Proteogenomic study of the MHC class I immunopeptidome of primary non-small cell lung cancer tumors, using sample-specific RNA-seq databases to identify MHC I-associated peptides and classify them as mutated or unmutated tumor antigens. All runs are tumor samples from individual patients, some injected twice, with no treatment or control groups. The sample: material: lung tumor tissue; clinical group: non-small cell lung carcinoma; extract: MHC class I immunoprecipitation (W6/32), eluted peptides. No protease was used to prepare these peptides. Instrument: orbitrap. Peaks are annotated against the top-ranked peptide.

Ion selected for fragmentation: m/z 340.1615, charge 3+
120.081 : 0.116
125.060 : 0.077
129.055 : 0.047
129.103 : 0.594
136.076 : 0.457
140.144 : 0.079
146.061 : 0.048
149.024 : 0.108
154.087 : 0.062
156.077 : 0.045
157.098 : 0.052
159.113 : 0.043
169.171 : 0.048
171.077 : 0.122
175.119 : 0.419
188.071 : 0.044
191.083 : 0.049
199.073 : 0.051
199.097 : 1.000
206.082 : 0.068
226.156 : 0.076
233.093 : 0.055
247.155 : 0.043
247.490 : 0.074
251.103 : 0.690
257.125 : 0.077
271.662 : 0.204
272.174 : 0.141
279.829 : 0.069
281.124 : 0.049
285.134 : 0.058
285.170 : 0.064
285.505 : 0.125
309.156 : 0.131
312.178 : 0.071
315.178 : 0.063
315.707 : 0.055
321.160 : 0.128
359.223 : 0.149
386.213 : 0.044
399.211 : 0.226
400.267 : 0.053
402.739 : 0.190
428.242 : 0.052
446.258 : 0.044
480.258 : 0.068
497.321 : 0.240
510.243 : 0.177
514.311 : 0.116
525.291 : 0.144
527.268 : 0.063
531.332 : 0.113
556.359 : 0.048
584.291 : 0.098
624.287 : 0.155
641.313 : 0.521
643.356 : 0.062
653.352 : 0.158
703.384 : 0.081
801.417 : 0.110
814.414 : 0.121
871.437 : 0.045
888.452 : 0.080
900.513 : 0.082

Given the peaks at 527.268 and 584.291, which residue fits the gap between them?
Between the peaks lies a gap of 57.023, matching glycine (G), for which the residue mass is 57.021.

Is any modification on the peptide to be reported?
No, there is none to report.

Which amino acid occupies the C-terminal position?
R = arginine.

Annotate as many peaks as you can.
136.08 is imm. Y, 175.12 is y1, 251.10 is a2, 312.18 is y2, 321.16 is y6++, 399.21 is y3, 510.24 is y4-NH3, 527.27 is y4, 584.29 is y5, 624.29 is y6-NH3, 641.31 is y6

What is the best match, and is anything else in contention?
1. DYVGGQSHR (confident)

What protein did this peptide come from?
E3 ubiquitin-protein ligase RBBP6 (RBBP6, Q7Z6E9), residues 882 to 890.

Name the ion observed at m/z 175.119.
Identity of m/z 175.119: y1 - the last residue (R), charge 1+.

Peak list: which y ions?
y1, y2, y3, y4, y5 and y6.